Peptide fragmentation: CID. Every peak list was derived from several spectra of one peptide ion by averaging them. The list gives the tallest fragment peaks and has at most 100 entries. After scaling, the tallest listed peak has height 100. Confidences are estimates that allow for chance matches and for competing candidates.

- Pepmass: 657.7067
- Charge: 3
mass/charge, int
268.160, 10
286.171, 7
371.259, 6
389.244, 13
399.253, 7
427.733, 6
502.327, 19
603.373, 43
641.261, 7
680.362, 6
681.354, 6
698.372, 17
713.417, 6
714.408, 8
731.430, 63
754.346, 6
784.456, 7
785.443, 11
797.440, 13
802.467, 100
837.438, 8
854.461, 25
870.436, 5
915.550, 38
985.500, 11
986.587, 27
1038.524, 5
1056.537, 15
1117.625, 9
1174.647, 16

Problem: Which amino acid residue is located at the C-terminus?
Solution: Arginine, i.e. R.

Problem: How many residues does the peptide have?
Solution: It has 20 residues.

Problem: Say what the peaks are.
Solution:
389.244 y(3)+ +LTR
502.327 y(4)+ +I
603.373 y(5)+ +T
731.430 y(6)+ +Q
802.467 y(7)+ +A
915.550 y(8)+ +I
986.587 y(9)+ +A
1117.625 y(10)+ +M
1174.647 y(11)+ +G
286.171 b(3)+ +VSV
399.253 b(4)+ +I
698.372 b(8)+
797.440 b(9)+ +V
854.461 b(10)+ +G
985.500 b(11)+ +M
1056.537 b(12)+ +A
713.417 y(6)-H2O+
714.408 y(6)-NH3+
784.456 y(7)-H2O+
785.443 y(7)-NH3+
268.160 b(3)-H2O+
680.362 b(8)-H2O+
681.354 b(8)-NH3+
837.438 b(10)-NH3+
1038.524 b(12)-H2O+
371.259 a(4)+

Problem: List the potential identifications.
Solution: VSVIGAGNVGMAIAQTILTR
Confidence: 0.99

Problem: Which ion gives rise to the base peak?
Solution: m/z 802.467 represents y(7)+, namely the last 7 residues (AQTILTR), charge 1+.

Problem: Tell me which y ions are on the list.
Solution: y3, y4, y5, y6, y7, y8, y9, y10 and y11.